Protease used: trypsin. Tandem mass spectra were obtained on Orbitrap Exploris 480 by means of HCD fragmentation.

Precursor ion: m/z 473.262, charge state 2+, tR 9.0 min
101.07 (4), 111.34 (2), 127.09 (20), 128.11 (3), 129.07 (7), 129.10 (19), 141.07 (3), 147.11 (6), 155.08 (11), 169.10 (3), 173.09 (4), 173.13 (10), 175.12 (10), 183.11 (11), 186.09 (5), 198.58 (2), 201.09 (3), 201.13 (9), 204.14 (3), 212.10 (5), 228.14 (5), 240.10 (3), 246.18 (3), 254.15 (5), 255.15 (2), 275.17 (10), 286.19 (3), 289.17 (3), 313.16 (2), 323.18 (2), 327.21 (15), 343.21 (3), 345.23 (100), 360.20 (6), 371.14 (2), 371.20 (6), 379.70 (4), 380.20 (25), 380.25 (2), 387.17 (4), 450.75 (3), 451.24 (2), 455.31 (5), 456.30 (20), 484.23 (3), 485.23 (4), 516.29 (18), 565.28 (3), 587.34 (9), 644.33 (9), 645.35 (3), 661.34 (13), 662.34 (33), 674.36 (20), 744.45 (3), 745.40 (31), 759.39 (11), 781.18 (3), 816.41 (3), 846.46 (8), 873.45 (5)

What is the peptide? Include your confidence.
VTASAGVAGGR
Probability: 0.99

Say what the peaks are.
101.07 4 ?
111.34 2 ?
127.09 20 ?
128.11 3 ?
129.07 7 ?
129.10 19 ?
141.07 3 ?
147.11 6 ?
155.08 11 ?
169.10 3 ?
173.09 4 ?
173.13 10 a2
175.12 10 y1
183.11 11 b2-H2O
186.09 5 internal AGG
198.58 2 ?
201.09 3 ?
201.13 9 b2
204.14 3 ?
212.10 5 ?
228.14 5 internal AGV
240.10 3 ?
246.18 3 ?
254.15 5 b3-H2O
255.15 2 ?
275.17 10 ?
286.19 3 ?
289.17 3 y3
313.16 2 ?
323.18 2 ?
327.21 15 ?
343.21 3 ?
345.23 100 ?
360.20 6 y4
371.14 2 ?
371.20 6 ?
379.70 4 ?
380.20 25 ?
380.25 2 ?
387.17 4 ?
450.75 3 ?
451.24 2 ?
455.31 5 ?
456.30 20 ?
484.23 3 ?
485.23 4 ?
516.29 18 y6
565.28 3 ?
587.34 9 y7
644.33 9 ?
645.35 3 ?
661.34 13 ?
662.34 33 ?
674.36 20 y8
744.45 3 ?
745.40 31 y9
759.39 11 ?
781.18 3 ?
816.41 3 ?
846.46 8 y10
873.45 5 ?

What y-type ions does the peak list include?
y1, y3, y4, y6, y7, y8, y9 and y10.